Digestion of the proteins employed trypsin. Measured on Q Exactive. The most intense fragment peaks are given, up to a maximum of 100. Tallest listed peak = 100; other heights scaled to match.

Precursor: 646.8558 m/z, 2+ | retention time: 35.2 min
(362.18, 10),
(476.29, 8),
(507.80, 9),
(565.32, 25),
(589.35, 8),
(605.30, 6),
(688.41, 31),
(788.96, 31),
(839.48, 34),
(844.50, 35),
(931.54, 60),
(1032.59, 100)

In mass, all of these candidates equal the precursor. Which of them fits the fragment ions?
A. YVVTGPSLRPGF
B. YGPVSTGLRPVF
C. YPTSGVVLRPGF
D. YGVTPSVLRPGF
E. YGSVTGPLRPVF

YPTSGVVLRPGF, choice C. Looking at matched b and y ions, we get 2 for A, 3 for B, 7 for C, 4 for D and 1 for E.

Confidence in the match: 99%
Peak labels:
- y10-H2O 2+, 507.80
- y11 2+, 565.32
- y5, 589.35
- b6, 605.30
- y6, 688.41
- y8, 844.50
- y9, 931.54
- y10, 1032.59